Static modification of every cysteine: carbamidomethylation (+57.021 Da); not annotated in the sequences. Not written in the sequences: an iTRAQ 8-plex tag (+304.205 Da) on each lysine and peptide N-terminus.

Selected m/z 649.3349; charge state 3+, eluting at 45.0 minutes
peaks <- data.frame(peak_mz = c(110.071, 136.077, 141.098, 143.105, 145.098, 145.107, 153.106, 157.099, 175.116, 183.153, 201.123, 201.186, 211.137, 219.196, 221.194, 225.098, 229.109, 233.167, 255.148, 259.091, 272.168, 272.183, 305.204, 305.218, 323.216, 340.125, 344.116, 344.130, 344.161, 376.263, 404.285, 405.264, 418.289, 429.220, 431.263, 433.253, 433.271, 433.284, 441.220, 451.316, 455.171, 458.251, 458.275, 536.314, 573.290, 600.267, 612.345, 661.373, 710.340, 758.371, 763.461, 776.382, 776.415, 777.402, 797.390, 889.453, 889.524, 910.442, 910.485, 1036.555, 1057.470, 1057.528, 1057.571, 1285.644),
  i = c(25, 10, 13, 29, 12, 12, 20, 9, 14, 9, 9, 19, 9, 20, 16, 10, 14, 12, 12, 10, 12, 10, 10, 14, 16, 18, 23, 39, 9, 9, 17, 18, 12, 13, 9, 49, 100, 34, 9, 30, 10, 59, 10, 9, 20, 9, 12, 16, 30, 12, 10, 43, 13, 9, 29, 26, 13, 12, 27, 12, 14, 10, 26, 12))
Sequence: QPMDIFLSHDWPR
Confidence: 0.99
Molecular formula: C82[13C]7H132N23[15N]O23S; Calculated monoisotopic mass: 1944.9823 Da; Precursor error: +0.3 ppm; Bond coverage: 9 of 12; Protein: Lariat debranching enzyme C-terminal domain-containing protein (DBR1, A0ABI7Y9H4); Neutral mass: 1944.983 Da; Stretches of unproven order: P2-M3, L7-S8, H9-D10
Explained peaks: b1 at 433.271, y3 at 458.251, b4 at 776.382, internal PMD at 344.130, y5 at 710.340, H immonium at 110.071, internal SHD at 340.125, b3 at 661.373, y1 at 175.116, b4-H2O at 758.371, b6 at 1036.555, y2 at 272.168, y10 at 1285.644, y2-NH3 at 255.148, y7 at 910.442, y8 at 1057.528, y3-NH3 at 441.220

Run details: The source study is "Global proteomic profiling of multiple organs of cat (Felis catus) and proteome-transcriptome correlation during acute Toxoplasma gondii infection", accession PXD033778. Taxonomy: Felis catus. Sample conditions: time: 7 days post-infection. Proteins were digested with trypsin. MS/MS acquired on TripleTOF 5600.